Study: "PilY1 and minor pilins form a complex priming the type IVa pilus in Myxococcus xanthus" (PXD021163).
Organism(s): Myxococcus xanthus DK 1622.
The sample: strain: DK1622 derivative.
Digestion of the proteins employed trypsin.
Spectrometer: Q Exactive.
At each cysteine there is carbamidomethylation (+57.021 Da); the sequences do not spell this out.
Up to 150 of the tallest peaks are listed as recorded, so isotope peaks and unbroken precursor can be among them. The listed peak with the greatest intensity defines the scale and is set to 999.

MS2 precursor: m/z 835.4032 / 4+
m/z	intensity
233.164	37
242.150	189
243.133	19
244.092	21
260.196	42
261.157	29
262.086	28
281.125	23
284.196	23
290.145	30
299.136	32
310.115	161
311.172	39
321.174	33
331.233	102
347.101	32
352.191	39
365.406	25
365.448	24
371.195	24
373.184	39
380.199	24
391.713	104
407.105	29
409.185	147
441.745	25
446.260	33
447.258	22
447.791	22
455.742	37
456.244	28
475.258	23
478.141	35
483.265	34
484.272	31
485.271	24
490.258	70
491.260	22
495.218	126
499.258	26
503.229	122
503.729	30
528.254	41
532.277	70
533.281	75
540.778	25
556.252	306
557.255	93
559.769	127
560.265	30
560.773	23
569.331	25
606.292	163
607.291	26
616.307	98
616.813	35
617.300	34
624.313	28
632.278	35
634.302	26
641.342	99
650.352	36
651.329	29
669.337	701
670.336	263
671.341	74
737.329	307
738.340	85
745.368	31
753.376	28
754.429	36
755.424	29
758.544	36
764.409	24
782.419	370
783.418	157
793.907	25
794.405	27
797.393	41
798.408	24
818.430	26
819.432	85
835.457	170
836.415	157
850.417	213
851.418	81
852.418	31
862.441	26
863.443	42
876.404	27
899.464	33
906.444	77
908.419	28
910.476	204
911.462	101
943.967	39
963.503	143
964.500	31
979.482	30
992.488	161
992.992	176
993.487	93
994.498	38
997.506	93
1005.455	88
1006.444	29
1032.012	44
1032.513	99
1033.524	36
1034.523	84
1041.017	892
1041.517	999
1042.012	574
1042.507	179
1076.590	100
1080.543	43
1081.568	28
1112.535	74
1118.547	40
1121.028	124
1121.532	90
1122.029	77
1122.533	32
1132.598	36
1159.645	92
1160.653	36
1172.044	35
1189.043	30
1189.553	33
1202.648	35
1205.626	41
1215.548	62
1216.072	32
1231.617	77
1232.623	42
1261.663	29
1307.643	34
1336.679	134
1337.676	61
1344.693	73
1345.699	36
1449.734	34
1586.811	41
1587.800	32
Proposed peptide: GHDVFILQSTCPPANDHLMELLIMCDALK, confident, 99%
Modifications: only the fixed ones
Molecular formula: C145H232N38O44S4
Monoisotopic mass: 3337.5967 Da
Intensity explained: 71%
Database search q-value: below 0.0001
Protein: Ribose-phosphate pyrophosphokinase (prs, Q1D294)
Protein positions: 52-80
Species: Myxococcus xanthus
Measured neutral mass: 3337.584 Da
Order not fixed by the main ion series: G1-D3, A14-D16, L28-K29
Peak assignments: 233.16: int FI-CO; 242.15: int LQ; 243.13: int EL; 260.20: y(2); 261.16: int FI; 262.09: int TC; 310.12: b(3); 331.23: y(3); 347.10: int CDA; 391.71: b(7) 2+; 407.11: int MCD; 409.19: b(4); 446.26: y(4); 455.74: b(8) 2+; 475.26: int DVFI; 478.14: int MCDA; 490.26: b(9)-H2O 2+; 495.22: int PPAND; 499.26: b(9) 2+; 528.25: a(5); 540.78: b(10)-H2O 2+; 556.25: b(5); 557.26: b(5) isotope; 606.29: y(5); 607.29: y(5) isotope; 632.28: int PPANDH; 641.34: a(6); 651.33: b(6)-H2O; 669.34: b(6); 670.34: b(6) isotope; 671.34: b(6) 2nd isotope; 737.33: y(6); 754.43: a(7); 764.41: b(7)-H2O; 782.42: b(7); 783.42: b(7) isotope; 793.91: y(13) 2+; 794.41: y(13) 2+ isotope; 850.42: y(7); 851.42: y(7) isotope; 852.42: y(7) 2nd isotope; 910.48: b(8); 943.97: y(16) 2+; 963.50: y(8); 964.50: y(8) isotope; 992.49: y(17) 2+; 992.99: y(17) 2+ isotope; 993.49: y(17) 2+ 2nd isotope; 997.51: b(9); 1032.01: y(18)-H2O 2+; 1032.51: y(18)-NH3 2+; 1041.02: y(18) 2+; 1041.52: y(18) 2+ isotope; 1042.01: y(18) 2+ 2nd isotope; 1042.51: y(18) 2+ 3rd isotope; 1076.59: y(9); 1080.54: b(10)-H2O; 1121.03: y(19) 2+; 1121.53: y(19) 2+ isotope; 1122.03: y(19) 2+ 2nd isotope; 1122.53: y(19) 2+ 3rd isotope; 1205.63: y(10); 1336.68: y(11); 1337.68: y(11) isotope; 1449.73: y(12); 1586.81: y(13)
Likely interfering peptide: VLDGAILVLCSVAGVQSQSITVDR (3+, m/z 834.12): 290.15: y(2); 456.24: b(5); 569.33: b(6); 818.43: y(7); 1033.52: y(9); 1132.60: y(10)